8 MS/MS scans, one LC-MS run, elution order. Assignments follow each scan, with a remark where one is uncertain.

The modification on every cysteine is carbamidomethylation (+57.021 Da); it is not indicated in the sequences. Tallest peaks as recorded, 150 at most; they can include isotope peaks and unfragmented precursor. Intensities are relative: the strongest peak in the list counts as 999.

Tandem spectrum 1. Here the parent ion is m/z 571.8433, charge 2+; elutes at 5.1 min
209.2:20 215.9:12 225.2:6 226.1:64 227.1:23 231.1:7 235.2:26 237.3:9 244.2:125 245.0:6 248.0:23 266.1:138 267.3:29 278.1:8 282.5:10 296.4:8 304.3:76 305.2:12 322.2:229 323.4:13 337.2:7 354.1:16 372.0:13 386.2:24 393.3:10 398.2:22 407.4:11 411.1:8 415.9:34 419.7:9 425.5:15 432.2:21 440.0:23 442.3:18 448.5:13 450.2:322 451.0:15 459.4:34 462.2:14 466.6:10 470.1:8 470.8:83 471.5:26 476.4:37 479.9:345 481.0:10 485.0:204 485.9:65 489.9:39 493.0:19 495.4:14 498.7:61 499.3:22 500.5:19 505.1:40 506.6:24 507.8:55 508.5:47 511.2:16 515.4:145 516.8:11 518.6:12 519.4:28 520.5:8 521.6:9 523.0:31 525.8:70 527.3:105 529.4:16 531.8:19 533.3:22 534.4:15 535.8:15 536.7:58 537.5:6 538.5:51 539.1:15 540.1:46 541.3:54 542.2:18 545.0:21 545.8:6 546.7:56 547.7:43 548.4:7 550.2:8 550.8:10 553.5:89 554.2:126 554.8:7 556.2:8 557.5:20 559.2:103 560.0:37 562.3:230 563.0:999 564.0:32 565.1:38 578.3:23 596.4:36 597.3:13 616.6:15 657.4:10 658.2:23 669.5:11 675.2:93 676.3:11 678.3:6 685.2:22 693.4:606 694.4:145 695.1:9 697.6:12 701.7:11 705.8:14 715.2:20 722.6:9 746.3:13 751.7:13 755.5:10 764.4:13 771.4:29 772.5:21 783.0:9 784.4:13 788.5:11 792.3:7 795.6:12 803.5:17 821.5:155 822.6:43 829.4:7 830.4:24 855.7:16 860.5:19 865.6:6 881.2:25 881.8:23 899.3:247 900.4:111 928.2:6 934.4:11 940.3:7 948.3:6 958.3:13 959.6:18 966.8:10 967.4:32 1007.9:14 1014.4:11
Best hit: IAHKPHSKPK, 0.99
Calculated mass: 1141.6720 Da; Error: +0.0 ppm; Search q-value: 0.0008; Source protein: Unconventional prefoldin RPB5 interactor 1 (URI1, O94763)
Identified fragments:
244.2 y_2
459.4 y_4
596.4 y_5
693.4 y_6
821.5 y_7
479.9 y_8^2+
515.4 y_9^2+
322.2 b_3
450.2 b_4
771.4 b_7
578.3 y_5-H2O
470.8 y_8-H2O^2+
304.3 b_3-H2O
432.2 b_4-H2O
519.4 a_5
563.0 precursor-H2O^2+
451.0 b_4 M+1
597.3 y_5 M+1
694.4 y_6 M+1
822.6 y_7 M+1

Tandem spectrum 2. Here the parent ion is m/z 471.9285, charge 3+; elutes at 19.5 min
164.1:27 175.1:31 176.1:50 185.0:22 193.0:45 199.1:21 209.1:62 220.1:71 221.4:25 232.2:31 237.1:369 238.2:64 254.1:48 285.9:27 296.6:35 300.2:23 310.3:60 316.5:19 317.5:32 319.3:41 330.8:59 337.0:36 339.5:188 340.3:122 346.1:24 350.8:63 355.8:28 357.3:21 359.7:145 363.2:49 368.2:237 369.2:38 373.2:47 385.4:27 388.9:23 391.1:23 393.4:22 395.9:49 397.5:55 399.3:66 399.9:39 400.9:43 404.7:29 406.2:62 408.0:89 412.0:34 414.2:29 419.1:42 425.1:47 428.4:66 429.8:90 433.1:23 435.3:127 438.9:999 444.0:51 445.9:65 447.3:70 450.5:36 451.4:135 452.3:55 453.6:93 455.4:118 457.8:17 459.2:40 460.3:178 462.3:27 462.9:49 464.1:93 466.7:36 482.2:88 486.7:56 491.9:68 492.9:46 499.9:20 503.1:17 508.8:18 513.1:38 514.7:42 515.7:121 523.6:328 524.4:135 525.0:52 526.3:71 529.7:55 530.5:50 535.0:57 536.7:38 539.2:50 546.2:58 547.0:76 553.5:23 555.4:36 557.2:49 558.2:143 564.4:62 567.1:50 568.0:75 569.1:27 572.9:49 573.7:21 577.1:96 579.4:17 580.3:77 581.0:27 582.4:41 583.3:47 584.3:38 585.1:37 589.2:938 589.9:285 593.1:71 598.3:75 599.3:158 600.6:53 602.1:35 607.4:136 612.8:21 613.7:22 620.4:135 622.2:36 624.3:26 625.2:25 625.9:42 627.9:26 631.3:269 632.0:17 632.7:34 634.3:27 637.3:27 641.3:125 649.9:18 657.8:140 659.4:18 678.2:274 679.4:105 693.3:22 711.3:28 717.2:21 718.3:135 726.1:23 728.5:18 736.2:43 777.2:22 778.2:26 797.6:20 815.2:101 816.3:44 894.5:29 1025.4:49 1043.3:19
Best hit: VRHAQSGTIM[Oxidation]AVK, 0.85
Calculated mass: 1412.7558 Da; Error: +5.5 ppm; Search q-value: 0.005; Source protein: Dual specificity mitogen-activated protein kinase kinase 3 (MAP2K3, P46734)
Identified fragments:
678.2 y_6
368.2 y_7^2+
657.8 y_12^2+
438.9 y_12^3+
464.1 y_4 or b_4
718.3 b_7-H2O or y_7-NH3

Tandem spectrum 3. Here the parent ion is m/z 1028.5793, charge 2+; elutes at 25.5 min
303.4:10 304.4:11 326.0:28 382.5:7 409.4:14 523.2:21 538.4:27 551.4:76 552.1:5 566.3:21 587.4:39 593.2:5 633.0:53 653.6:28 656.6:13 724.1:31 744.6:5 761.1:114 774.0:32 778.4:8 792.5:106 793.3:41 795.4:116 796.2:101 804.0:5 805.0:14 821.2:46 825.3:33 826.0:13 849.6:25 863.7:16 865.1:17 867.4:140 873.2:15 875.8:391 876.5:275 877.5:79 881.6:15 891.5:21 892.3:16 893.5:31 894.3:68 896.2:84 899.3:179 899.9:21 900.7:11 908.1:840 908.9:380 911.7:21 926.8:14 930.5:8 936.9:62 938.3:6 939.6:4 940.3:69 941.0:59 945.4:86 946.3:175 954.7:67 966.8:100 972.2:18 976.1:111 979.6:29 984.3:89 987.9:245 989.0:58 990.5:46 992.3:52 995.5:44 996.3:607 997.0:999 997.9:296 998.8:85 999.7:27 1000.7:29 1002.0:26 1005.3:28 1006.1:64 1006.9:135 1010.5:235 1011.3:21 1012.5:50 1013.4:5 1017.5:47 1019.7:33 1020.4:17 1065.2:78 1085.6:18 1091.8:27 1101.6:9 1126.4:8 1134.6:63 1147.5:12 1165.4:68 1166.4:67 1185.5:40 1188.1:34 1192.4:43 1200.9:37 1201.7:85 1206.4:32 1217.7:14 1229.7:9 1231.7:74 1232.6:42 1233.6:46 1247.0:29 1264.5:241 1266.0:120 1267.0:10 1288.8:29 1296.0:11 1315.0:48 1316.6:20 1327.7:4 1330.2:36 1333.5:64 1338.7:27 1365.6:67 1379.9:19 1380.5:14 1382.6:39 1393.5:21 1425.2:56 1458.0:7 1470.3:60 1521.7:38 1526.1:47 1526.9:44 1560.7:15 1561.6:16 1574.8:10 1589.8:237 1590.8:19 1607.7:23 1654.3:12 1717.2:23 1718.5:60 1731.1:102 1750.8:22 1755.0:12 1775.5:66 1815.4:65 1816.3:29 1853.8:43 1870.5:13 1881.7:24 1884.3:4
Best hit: LKPKPIDVQVITHHM[Oxidation]QR, 0.99
Calculated mass: 2055.1411 Da; Error: +1.4 ppm; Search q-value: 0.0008; Source protein: Actin-related protein 3 (ACTR3, P61158)
Identified fragments:
587.4 y_4
825.3 y_6
1264.5 y_10
1589.8 y_13
795.4 y_13^2+
908.1 y_15^2+
792.5 b_7
891.5 b_8
1231.7 b_11
1232.6 b_11 M+1
1590.8 y_13 M+1

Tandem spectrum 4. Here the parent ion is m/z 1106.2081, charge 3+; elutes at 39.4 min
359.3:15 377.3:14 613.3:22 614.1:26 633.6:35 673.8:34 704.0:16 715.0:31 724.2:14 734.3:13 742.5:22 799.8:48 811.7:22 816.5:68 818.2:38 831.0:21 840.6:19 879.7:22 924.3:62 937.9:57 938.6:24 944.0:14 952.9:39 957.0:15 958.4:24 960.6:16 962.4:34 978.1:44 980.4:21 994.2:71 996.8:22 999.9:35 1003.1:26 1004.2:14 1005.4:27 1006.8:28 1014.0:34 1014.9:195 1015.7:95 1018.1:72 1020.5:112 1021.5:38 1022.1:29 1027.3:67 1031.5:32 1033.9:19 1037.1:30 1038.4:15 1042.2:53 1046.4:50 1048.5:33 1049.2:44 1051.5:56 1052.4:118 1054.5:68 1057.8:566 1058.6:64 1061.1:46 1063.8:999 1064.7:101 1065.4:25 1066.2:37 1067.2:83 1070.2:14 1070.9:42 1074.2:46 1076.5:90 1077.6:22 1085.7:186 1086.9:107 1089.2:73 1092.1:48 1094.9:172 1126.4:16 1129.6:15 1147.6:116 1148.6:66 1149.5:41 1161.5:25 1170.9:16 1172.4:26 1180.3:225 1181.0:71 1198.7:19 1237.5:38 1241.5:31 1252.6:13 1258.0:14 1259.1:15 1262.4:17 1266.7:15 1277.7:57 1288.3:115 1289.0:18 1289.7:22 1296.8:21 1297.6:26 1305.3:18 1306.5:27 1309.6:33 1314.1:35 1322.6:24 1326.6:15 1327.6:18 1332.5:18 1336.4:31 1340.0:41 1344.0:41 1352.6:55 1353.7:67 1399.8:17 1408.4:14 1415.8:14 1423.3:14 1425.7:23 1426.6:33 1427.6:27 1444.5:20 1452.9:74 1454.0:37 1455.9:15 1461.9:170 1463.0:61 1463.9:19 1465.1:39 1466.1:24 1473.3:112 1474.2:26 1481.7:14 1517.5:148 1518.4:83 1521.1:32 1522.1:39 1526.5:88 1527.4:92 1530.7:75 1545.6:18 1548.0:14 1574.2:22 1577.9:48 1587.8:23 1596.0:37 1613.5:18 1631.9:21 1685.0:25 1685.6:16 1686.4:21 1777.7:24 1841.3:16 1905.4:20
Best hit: KHEAFETDFTVHKDRVNDVCTNGQDLIK, 0.90
Calculated mass: 3315.5942 Da; Error: +2.5 ppm; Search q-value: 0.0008; Source protein: Spectrin alpha chain, non-erythrocytic 1 (SPTAN1, Q13813)
Identified fragments:
1048.5 y_9
1147.6 y_10
1631.9 y_14
816.5 y_14^2+
1180.3 y_20^2+
1288.3 y_22^2+
1352.6 y_23^2+
1461.9 y_25^2+
1526.5 y_26^2+
1063.8 y_27^3+
613.3 b_5
742.5 b_6
958.4 b_8
1085.7 b_18^2+
1322.6 b_22^2+
1057.8 b_27^3+
1031.5 y_9-NH3
1425.7 b_12-NH3
1076.5 b_18-H2O^2+
1517.5 y_26-H2O^2+ or y_26-NH3^2+
1148.6 y_10 M+1

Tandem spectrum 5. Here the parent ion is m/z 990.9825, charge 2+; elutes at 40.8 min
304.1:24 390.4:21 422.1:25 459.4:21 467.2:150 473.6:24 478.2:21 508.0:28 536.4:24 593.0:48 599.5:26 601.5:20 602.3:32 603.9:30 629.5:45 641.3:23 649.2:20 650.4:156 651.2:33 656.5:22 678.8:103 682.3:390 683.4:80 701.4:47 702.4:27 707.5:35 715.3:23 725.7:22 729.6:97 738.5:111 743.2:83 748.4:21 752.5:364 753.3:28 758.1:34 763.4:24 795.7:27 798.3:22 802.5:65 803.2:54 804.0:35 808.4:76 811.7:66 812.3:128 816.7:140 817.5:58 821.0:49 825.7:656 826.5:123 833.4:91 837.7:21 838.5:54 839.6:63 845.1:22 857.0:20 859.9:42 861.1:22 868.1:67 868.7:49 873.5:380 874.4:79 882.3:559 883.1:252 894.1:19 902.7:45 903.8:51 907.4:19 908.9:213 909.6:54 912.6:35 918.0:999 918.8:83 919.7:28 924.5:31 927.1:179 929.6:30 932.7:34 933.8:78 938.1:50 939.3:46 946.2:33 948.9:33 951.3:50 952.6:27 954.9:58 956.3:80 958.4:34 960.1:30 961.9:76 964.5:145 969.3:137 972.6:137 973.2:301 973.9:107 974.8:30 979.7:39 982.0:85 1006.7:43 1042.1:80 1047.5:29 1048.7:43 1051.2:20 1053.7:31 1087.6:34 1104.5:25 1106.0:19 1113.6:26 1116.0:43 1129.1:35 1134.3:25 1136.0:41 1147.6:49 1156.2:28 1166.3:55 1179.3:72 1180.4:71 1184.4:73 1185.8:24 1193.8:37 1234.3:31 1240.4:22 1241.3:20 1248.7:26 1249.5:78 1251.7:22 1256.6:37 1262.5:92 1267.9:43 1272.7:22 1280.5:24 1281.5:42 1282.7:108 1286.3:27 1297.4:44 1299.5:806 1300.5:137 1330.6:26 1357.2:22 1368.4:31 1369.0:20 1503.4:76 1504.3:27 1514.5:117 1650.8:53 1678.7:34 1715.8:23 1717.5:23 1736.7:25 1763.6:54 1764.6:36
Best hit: RFYPHTHNMDGFFIAK, 0.99
Calculated mass: 1979.9465 Da; Error: +2.0 ppm; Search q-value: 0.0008; Source protein: 28S rRNA (cytosine(4447)-C(5))-methyltransferase (NOP2, P46087)
Identified fragments:
478.2 y_4
682.3 y_6
1042.1 y_9
1280.5 y_11
1514.5 y_13
304.1 b_2
467.2 b_3
701.4 b_5
1184.4 b_9
1299.5 b_10
650.4 b_10^2+
678.8 b_11^2+
752.5 b_12^2+
1650.8 b_13
825.7 b_13^2+
1763.6 b_14
882.3 b_14^2+
918.0 b_15^2+
1262.5 y_11-H2O
1281.5 b_10-H2O
1282.7 b_10-NH3
873.5 b_14-H2O^2+
982.0 precursor-H2O^2+
702.4 b_5 M+1
1300.5 b_10 M+1
1764.6 b_14 M+1

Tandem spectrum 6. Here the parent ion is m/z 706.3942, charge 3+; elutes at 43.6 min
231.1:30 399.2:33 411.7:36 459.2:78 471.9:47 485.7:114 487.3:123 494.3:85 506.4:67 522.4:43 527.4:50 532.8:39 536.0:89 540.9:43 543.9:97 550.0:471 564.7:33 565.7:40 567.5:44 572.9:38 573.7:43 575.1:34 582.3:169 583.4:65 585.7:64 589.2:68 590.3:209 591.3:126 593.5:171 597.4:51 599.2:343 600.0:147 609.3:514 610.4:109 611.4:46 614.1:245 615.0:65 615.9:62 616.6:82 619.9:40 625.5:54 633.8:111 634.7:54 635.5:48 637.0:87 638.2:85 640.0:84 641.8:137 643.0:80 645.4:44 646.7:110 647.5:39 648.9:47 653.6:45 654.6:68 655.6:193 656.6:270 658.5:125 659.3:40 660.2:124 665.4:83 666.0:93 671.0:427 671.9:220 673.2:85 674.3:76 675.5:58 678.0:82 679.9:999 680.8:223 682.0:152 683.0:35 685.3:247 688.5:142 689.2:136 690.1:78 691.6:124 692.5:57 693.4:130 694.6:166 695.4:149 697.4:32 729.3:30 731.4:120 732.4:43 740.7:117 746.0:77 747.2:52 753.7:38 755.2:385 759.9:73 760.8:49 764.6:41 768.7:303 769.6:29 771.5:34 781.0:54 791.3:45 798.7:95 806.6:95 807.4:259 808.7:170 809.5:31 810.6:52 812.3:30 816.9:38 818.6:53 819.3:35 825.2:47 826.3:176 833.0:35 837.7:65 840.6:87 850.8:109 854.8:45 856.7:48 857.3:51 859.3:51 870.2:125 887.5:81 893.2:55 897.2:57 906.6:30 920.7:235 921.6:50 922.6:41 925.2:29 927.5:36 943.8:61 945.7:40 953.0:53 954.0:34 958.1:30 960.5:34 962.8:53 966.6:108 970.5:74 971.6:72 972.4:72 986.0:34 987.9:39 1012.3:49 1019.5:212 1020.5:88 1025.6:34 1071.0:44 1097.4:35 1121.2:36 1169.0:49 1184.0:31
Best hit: [Gln->pyro-Glu]-QLGGKDGPPHQVLVVPLHSR, 0.99
Calculated mass: 2116.1542 Da; Error: +3.1 ppm; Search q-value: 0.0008; Source protein: Pre-rRNA-processing protein TSR1 homolog (TSR1, Q2NL82)
Identified fragments:
399.2 y_3
609.3 y_5
807.4 y_7
920.7 y_8
1019.5 y_9
691.6 y_12^2+
768.7 y_14^2+
826.3 y_15^2+
582.3 b_6
970.5 b_10
485.7 b_10^2+
550.0 b_11^2+
599.2 b_12^2+
755.2 b_15^2+
494.3 y_4-H2O
583.4 b_6 M+1
610.4 y_5 M+1
921.6 y_8 M+1
1020.5 y_9 M+1

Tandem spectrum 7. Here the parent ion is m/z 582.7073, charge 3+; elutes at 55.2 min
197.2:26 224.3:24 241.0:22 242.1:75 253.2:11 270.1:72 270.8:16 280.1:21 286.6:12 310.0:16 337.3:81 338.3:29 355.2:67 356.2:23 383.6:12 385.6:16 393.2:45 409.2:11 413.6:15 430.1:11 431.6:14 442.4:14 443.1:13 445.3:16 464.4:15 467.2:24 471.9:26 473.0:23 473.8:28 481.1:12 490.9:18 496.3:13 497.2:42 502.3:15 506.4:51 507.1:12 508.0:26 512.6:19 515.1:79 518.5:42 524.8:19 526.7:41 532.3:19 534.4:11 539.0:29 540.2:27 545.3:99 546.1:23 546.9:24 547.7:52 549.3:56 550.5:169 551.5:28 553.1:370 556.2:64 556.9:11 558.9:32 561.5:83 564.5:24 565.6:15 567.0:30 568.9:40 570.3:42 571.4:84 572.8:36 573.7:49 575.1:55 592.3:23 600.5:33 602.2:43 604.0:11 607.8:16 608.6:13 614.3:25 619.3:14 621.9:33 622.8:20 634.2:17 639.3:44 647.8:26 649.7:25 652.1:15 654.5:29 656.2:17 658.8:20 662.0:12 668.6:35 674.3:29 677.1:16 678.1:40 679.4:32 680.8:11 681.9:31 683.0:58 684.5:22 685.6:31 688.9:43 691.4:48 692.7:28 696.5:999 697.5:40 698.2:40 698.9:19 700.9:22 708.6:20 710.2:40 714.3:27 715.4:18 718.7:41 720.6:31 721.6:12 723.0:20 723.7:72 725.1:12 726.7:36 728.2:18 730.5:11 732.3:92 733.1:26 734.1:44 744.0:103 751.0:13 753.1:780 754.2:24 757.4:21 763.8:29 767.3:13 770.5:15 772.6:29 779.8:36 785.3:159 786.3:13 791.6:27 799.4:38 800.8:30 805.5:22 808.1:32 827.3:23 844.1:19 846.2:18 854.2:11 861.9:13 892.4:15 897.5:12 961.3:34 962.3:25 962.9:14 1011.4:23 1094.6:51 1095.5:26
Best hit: LKLPSIPLVPVSAQKR, 0.98
Calculated mass: 1745.0927 Da; Error: +4.2 ppm; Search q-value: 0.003; Source protein: Mitochondrial import receptor subunit TOM34 (TOMM34, Q15785)
Identified fragments:
785.3 y_7
1094.6 y_10
696.5 y_13^2+
753.1 y_14^2+
545.3 y_15^3+
242.1 b_2
355.2 b_3
744.0 y_14-H2O^2+
337.3 b_3-H2O
732.3 b_7-NH3
356.2 b_3 M+1
733.1 b_7-NH3 M+1
786.3 y_7 M+1
1095.5 y_10 M+1

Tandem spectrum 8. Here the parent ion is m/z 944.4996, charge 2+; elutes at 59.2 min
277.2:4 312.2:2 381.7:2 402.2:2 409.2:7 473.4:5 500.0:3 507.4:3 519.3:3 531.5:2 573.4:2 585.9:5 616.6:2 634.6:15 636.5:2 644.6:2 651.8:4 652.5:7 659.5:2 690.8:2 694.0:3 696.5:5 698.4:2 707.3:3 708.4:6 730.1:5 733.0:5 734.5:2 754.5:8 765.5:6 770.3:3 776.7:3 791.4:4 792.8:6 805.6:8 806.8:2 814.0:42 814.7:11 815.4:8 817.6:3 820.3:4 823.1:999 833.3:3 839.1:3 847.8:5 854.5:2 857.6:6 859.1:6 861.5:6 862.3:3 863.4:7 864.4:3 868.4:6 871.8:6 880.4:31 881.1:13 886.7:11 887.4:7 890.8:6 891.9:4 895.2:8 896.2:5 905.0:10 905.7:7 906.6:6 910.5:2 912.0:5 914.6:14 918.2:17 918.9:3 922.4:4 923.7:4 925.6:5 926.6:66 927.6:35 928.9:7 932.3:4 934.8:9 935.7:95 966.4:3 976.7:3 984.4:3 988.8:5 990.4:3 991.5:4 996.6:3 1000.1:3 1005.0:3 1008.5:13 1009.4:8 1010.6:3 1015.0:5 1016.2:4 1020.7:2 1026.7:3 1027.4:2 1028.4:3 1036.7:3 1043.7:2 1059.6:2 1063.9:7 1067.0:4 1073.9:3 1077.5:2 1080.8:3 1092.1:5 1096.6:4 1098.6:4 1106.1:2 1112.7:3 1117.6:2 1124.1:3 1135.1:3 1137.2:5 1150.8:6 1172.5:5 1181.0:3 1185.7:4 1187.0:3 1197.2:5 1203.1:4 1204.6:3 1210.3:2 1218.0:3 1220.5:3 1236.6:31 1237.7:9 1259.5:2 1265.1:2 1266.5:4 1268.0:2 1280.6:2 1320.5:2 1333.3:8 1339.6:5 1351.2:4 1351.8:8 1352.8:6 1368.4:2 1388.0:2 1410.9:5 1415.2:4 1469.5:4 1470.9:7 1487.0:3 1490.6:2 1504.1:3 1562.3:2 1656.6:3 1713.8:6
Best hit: KDHRDNLEFFLAGIGR, 0.60
Identified fragments:
1236.6 y_11
823.1 y_14^2+
814.0 y_14-H2O^2+
935.7 precursor-H2O^2+
1237.7 y_11 M+1

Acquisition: The sample is from Homo sapiens. Sample details: material: cultured cells; health: colorectal cancer; mixed cell lines: SW480 (non-metastatic) and SW620 (metastatic). Protease used: trypsin. Instrument for these spectra: LTQ Orbitrap Velos. Fragments were measured at unit resolution, so match them within 0.5 m/z.